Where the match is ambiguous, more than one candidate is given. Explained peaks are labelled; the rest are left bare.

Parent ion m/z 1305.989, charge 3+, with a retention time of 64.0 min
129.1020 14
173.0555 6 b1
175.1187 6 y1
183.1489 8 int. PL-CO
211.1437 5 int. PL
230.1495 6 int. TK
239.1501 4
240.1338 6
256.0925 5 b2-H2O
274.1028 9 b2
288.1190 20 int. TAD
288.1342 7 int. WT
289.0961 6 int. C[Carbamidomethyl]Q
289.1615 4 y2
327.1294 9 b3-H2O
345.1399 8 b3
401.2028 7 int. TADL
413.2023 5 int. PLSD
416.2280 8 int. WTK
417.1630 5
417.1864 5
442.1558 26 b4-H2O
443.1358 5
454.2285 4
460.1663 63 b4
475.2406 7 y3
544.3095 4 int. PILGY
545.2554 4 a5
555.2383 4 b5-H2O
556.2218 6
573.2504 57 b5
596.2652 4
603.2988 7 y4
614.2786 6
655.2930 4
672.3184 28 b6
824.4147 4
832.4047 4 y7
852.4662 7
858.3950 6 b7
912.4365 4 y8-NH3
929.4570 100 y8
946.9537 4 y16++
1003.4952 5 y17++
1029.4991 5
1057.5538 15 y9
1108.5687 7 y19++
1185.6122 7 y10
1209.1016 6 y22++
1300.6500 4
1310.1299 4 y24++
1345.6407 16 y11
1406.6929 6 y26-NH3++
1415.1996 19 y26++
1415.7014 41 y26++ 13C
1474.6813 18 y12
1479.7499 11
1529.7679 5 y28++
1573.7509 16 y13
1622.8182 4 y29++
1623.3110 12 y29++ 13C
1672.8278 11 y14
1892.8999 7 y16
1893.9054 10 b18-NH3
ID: [Carbamyl]-ETADLVWTKPLSDGGSPILGYVVEC[Carbamidomethyl]QKPGTAQWNR
Probability: 99%
Other contenders: none
Chemical formula: C173H267N47O55S
Theoretical neutral mass: 3914.9261 Da
Share of listed intensity explained: 88%
Bonds covered: 25 of 34
Protein match: Titin (TTN, Q8WZ42)
Location: 18745-18779
Measured neutral mass: 3914.945 Da

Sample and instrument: The origin of the sample is Homo sapiens. Recorded for this sample: clinical group: histologically normal; time: fetal; material: heart; extract: basic reversed-phase peptide fractionation; method: basic reversed-phase fractionation, LTQ Orbitrap Elite; fraction: 21. Proteolytic enzyme: trypsin. Fragmentation | HCD.